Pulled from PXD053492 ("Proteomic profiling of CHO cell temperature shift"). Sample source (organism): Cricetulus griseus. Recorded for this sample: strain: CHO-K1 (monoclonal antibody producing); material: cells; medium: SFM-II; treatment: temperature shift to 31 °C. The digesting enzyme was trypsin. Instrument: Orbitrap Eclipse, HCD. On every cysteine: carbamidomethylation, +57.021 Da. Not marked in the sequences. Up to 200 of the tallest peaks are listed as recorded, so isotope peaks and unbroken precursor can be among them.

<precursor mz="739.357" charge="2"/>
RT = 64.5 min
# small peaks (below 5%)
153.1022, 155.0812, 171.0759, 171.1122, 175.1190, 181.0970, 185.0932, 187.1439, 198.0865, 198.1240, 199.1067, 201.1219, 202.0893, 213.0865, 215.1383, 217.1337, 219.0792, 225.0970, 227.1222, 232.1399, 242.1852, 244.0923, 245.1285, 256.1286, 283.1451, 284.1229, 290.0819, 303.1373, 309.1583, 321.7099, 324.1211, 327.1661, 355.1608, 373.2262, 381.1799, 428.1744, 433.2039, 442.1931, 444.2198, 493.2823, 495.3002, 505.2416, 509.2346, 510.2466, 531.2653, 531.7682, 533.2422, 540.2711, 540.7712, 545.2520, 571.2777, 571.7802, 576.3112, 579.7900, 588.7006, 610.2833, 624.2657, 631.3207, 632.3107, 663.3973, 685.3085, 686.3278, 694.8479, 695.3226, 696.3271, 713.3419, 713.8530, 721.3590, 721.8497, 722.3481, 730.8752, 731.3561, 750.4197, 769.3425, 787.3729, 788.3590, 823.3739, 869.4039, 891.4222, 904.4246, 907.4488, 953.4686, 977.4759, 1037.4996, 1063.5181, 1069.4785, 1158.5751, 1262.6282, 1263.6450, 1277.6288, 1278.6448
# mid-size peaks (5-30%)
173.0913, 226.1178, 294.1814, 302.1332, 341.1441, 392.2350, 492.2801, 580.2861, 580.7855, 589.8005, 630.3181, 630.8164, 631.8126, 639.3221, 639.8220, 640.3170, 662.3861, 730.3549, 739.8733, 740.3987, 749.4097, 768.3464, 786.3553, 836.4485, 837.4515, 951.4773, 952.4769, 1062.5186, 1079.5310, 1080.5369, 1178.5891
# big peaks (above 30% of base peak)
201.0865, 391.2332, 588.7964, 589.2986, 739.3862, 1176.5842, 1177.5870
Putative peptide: AETPQDSSGLTPFK [secure]
Formula: C64H100N16O24
Monoisotopic mass: 1476.7096 Da
Matched intensity: 76%
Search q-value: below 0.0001
Organism: Cricetulus griseus
Observed mass: 1476.699 Da
Order not fixed by the main ion series: A1-E2, G9-L10, F13-K14
Interpreted peaks: 294.1814 = y(2); 391.2332 = y(3); 492.2801 = y(4); 662.3861 = y(6); 749.4097 = y(7); 836.4485 = y(8); 951.4773 = y(9); 1079.5310 = y(10); 540.2711 = y(10)++; 1176.5842 = y(11); 588.7964 = y(11)++; 1277.6288 = y(12); 639.3221 = y(12)++; 201.0865 = b(2); 302.1332 = b(3); 531.2653 = y(10)-H2O++; 1158.5751 = y(11)-H2O; 579.7900 = y(11)-H2O++; 580.2861 = y(11)-NH3++; 630.3181 = y(12)-H2O++; 695.3226 = y(13)-NH3++; 284.1229 = b(3)-H2O; 381.1799 = b(4)-H2O; 509.2346 = b(5)-H2O; 624.2657 = b(6)-H2O; 1069.4785 = b(11)-H2O; 173.0913 = a(2); 730.3549 = precursor-H2O++; 171.1122 = int GL; 181.0970 = int TP-H2O; 187.1439 = int LT-CO; 198.1240 = int PQ-CO; 199.1067 = int TP; 215.1383 = int LT; 217.1337 = int PF-CO; 226.1178 = int PQ; 244.0923 = int QD; 245.1285 = int PF; 327.1661 = int TPQ; 341.1441 = int PQD; 428.1744 = int PQDS; 442.1931 = int TPQD; 202.0893 = b(2) 13C; 227.1222 = int PQ 13C; 303.1373 = b(3) 13C; 392.2350 = y(3) 13C; 493.2823 = y(4) 13C; 531.7682 = y(10)-H2O++ 13C; 540.7712 = y(10)++ 13C; 580.7855 = y(11)-NH3++ 13C; 589.2986 = y(11)++ 13C; 589.8005 = y(11)++ 13C2; 630.8164 = y(12)-H2O++ 13C; 631.3207 = y(12)-H2O++ 13C2; 639.8220 = y(12)++ 13C; 750.4197 = y(7) 13C; 837.4515 = y(8) 13C; 952.4769 = y(9) 13C; 1080.5369 = y(10) 13C; 1177.5870 = y(11) 13C; 1178.5891 = y(11) 13C2